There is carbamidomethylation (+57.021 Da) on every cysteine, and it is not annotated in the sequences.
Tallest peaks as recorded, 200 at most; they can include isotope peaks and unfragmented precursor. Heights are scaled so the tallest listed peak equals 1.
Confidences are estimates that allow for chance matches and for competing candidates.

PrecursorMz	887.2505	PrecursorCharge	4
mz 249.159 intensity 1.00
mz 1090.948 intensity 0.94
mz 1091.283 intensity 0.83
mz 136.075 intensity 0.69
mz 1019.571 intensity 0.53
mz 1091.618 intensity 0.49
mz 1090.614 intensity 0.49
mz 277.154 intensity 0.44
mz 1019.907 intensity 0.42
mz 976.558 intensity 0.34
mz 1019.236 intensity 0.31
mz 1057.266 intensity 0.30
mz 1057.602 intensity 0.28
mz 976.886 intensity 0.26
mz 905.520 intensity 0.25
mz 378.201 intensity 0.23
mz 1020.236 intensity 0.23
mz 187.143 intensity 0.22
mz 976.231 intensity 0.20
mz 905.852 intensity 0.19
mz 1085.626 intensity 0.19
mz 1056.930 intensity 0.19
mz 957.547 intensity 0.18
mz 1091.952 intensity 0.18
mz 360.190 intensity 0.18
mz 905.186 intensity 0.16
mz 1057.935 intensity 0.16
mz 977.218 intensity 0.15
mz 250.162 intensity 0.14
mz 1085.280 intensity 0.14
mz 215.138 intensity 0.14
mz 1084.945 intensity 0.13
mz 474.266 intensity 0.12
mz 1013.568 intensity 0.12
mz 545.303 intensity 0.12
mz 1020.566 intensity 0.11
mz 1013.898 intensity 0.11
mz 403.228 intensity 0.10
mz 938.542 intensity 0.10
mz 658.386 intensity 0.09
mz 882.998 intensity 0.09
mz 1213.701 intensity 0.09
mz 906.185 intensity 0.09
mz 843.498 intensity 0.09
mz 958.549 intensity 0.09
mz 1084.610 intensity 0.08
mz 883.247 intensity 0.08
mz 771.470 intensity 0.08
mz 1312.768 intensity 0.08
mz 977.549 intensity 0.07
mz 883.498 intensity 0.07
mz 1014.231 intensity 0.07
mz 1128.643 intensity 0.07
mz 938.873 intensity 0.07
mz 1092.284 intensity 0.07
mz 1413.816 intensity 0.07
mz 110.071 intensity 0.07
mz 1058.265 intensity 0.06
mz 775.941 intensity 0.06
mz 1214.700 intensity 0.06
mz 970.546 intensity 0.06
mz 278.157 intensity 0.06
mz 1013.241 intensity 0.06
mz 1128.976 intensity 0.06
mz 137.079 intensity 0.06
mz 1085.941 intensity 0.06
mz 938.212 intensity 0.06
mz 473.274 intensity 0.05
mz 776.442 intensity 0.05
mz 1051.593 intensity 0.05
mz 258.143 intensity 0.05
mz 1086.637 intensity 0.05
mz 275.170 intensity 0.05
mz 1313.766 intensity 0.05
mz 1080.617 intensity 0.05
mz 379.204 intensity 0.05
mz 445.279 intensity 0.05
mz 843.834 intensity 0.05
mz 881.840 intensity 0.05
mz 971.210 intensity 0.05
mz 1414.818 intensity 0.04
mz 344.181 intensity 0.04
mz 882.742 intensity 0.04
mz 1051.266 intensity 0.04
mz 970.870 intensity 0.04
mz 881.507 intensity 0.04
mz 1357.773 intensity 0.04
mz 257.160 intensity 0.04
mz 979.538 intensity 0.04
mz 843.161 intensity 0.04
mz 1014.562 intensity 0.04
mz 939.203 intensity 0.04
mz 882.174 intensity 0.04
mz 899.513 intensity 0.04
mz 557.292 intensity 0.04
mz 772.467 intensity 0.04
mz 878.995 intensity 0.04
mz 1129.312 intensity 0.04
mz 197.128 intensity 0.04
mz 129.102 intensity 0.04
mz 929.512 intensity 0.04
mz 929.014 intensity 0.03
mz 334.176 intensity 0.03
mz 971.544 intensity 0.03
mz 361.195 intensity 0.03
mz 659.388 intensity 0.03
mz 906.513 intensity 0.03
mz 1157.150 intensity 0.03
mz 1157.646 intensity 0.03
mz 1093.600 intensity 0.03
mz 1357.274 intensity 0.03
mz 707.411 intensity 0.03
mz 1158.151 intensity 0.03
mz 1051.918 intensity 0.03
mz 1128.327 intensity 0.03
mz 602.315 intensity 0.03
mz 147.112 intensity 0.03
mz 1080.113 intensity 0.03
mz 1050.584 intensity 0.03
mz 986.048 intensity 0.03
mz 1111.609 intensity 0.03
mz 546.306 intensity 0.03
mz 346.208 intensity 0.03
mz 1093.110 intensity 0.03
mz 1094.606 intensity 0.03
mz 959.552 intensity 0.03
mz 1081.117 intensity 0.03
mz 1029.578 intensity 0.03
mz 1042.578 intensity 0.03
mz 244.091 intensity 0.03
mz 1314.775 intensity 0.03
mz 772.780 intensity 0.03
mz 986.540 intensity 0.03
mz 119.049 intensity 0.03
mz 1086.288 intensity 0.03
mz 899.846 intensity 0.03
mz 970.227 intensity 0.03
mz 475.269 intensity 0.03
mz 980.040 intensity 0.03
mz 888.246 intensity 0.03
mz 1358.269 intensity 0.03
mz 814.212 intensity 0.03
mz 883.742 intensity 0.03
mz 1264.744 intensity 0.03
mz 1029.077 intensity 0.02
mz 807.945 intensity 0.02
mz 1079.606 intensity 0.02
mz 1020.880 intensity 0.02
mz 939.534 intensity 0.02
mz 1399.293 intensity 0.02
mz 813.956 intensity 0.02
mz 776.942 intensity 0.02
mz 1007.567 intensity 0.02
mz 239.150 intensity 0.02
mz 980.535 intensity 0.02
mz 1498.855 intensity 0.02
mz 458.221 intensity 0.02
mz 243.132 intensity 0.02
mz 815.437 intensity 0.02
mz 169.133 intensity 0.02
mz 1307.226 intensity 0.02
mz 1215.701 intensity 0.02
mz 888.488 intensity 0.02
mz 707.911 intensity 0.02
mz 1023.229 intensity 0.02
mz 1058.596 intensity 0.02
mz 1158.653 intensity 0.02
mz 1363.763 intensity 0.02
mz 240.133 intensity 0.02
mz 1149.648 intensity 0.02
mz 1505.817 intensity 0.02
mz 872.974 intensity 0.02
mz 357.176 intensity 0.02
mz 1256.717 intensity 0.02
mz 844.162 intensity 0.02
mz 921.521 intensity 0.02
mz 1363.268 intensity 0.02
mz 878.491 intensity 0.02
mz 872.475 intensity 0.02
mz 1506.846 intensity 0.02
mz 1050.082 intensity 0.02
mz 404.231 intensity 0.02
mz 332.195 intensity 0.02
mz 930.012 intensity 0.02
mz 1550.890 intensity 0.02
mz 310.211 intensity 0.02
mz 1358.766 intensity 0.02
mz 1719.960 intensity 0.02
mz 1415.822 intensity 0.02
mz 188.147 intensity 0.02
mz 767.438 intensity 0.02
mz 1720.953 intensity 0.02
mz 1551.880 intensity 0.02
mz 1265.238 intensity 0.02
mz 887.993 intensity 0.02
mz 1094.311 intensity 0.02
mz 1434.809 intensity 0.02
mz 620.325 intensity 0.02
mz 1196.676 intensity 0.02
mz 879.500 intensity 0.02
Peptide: YLTLENVADLVRPSPLTLHTVQKWLLAAGAQK
Conf.: confident, 99%
Molecular formula: C163H265N43O45
Calculated mass: 3544.9770 Da
Intensity explained: 77%
Cleavages seen: 21 of 31
Neutral mass: 3544.973 Da
Residues the ladder does not order: Y1-L2, L10-L18, Q22-K23
Annotated peaks: 110.071 -> imm. H | 129.102 -> y1-18 | 136.075 -> imm. Y | 137.079 -> imm. Y+i | 147.112 -> y1 | 187.143 -> LT-28 internal | 188.147 -> LT-28 internal+i | 197.128 -> LT-18 internal | 215.138 -> LT internal | 243.132 -> LE internal | 244.091 -> EN internal | 249.159 -> a2 | 250.162 -> a2+i | 257.160 -> y2-18 | 258.143 -> y2-17 | 275.170 -> y2 | 277.154 -> b2 | 278.157 -> b2+i | 344.181 -> TLE internal | 346.208 -> y3 | 357.176 -> LEN internal | 360.190 -> b3-18 | 361.195 -> b3-18+i | 378.201 -> b3 | 379.204 -> b3+i | 403.228 -> y4 | 404.231 -> y4+i | 458.221 -> TLEN internal | 473.274 -> b4-18 | 474.266 -> y5 | 475.269 -> y5+i | 545.303 -> y6 | 546.306 -> y6+i | 602.315 -> b5-18 | 620.325 -> b5 | 658.386 -> y7 | 659.388 -> y7+i | 707.411 -> y13(2+) | 707.911 -> y13(2+)+i | 771.470 -> y8 | 772.467 -> y8+i | 775.941 -> y14(2+) | 776.442 -> y14(2+)+i | 776.942 -> y14(2+)+2i | 843.161 -> y23(3+) | 843.498 -> y23(3+)+i | 843.834 -> y23(3+)+2i | 844.162 -> y23(3+)+3i | 881.507 -> y24(3+) | 881.840 -> y24(3+)+i | 882.174 -> y24(3+)+2i | 882.742 -> precursor-18(4+) | 882.998 -> precursor-18(4+)+i | 883.247 -> precursor-18(4+)+2i | 883.498 -> precursor-18(4+)+3i | 905.186 -> y25(3+) | 905.520 -> y25(3+)+i | 905.852 -> y25(3+)+2i | 906.185 -> y25(3+)+3i | 938.212 -> y26(3+) | 938.542 -> y26(3+)+i | 938.873 -> y26(3+)+2i | 939.203 -> y26(3+)+3i | 957.547 -> y9 | 958.549 -> y9+i | 959.552 -> y9+2i | 976.231 -> y27(3+) | 976.558 -> y27(3+)+i | 976.886 -> y27(3+)+2i | 977.218 -> y27(3+)+3i | 1019.236 -> y28(3+) | 1019.571 -> y28(3+)+i | 1019.907 -> y28(3+)+2i | 1020.236 -> y28(3+)+3i | 1056.930 -> y29(3+) | 1057.266 -> y29(3+)+i | 1057.602 -> y29(3+)+2i | 1057.935 -> y29(3+)+3i | 1090.614 -> y30(3+) | 1090.948 -> y30(3+)+i | 1091.283 -> y30(3+)+2i | 1091.618 -> y30(3+)+3i | 1149.648 -> y21-17(2+) | 1196.676 -> y11-17 | 1213.701 -> y11 | 1214.700 -> y11+i | 1215.701 -> y11+2i | 1312.768 -> y12 | 1313.766 -> y12+i | 1314.775 -> y12+2i | 1357.274 -> y25(2+) | 1357.773 -> y25(2+)+i | 1358.269 -> y25(2+)+2i | 1358.766 -> y25(2+)+3i | 1413.816 -> y13 | 1414.818 -> y13+i | 1415.822 -> y13+2i

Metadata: The material is from Homo sapiens. For digestion, trypsin was used. Fragmentation method: HCD.